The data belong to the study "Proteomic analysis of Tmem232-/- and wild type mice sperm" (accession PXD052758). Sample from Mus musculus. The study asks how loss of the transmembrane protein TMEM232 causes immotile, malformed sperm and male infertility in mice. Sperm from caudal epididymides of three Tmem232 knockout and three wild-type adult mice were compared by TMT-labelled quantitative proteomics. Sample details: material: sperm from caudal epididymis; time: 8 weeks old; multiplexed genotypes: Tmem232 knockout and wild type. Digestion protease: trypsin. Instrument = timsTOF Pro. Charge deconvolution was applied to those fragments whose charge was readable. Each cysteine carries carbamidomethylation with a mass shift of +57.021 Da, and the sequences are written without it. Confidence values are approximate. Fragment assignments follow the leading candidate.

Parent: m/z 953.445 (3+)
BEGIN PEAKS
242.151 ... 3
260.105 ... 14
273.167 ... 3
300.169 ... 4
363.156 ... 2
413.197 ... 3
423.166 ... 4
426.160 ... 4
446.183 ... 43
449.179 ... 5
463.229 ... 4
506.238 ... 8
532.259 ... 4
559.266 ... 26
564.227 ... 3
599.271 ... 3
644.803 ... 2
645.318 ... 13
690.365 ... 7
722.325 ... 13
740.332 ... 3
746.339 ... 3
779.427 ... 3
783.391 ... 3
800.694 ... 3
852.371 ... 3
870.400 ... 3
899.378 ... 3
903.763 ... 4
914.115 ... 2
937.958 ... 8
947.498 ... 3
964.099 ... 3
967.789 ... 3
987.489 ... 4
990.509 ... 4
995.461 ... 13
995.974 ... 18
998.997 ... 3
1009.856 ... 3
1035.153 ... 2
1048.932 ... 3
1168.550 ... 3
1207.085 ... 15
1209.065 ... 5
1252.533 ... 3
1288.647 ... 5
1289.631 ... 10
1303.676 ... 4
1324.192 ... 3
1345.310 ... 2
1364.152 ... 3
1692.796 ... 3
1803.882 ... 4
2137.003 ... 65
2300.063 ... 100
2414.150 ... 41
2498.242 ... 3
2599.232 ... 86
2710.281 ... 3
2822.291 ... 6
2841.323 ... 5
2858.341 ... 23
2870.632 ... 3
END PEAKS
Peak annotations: 2300.06 y19; 2599.23 y21; 2137.00 y18; 446.18 b3; 559.27 b4; 2858.34 prec; 1207.09 y20++; 260.11 b2; 995.46 y17++; 722.33 b5; 937.96 y16++; 506.24 y4; 690.37 y6; 1288.65 y11; 1803.88 y15; 300.17 WL internal; 1168.55 b9; 1364.15 y22++; 852.37 b6-NH3; 2710.28 y22-NH3; 599.27 PEDKE internal; 947.50 y8
Top candidate: MQWLYFDALECLPEDKEALTEEK 99%
Modified residues: only the fixed ones
Calculated mass: 2857.3190 Da
Intensity explained: 68%
Protein's organism: Mus musculus
Observed mass: 2857.313 Da
Residues whose order the peaks leave open: E10-L12, P13-D15, K16-E17, A18-L19, T20-K23